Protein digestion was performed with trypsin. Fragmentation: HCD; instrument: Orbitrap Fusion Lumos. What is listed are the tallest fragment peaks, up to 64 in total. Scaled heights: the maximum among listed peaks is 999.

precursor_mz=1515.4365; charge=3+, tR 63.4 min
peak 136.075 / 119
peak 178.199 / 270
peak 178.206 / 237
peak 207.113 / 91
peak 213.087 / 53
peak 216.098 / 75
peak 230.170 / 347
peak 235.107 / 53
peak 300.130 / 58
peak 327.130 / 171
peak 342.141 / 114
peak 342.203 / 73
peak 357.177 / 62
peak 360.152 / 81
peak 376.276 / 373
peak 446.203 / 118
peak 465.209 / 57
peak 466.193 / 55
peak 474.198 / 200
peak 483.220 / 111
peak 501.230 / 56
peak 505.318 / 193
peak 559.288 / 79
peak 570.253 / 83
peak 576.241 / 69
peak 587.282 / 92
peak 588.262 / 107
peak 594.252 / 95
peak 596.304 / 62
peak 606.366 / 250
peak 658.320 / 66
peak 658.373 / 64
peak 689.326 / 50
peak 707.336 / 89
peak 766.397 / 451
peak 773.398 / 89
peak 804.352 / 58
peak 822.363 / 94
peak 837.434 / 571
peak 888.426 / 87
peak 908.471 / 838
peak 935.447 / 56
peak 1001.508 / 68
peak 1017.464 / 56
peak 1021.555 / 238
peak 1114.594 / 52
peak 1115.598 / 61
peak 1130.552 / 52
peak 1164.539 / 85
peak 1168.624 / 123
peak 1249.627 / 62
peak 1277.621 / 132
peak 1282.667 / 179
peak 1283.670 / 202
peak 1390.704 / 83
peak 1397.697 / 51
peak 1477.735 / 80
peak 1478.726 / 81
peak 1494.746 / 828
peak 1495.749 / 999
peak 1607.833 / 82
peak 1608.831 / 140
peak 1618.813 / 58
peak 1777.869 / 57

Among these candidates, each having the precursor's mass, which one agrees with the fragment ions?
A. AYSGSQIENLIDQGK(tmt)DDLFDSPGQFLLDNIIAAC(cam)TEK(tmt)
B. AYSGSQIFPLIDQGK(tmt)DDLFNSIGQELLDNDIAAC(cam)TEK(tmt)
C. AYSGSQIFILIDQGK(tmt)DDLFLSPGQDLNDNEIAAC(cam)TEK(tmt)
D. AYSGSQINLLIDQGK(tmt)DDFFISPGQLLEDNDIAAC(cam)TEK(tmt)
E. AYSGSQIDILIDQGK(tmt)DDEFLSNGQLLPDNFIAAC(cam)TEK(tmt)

Option E.

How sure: very high
Annotation: 376.276 y1 | 505.318 y2 | 606.366 y3 | 766.397 y4 | 837.434 y5 | 908.471 y6 | 1021.555 y7 | 1168.624 y8 | 1282.667 y9 | 1397.697 y10 | 1494.746 y11 | 1607.833 y12 | 235.107 b2 | 466.193 b5 | 594.252 b6 | 707.336 b7 | 822.363 b8 | 935.447 b9 | 1001.508 y16-H2O++ | 576.241 b6-H2O | 689.326 b7-H2O | 804.352 b8-H2O | 207.113 a2 | 213.087 int(PD) | 216.098 int(SQ) | 300.130 int(NGQ) | 327.130 int(PDN) | 342.203 int(IDI) | 357.177 int(QID) | 360.152 int(SGSQ) | 474.198 int(PDNF) | 587.282 int(PDNFI) | 658.320 int(PDNFIA) | 658.373 int(DQGK(tmt)) | 136.075 imm(Y) | 230.170 cleaved tag | 1283.670 y9 isotope | 1495.749 y11 isotope | 1608.831 y12 isotope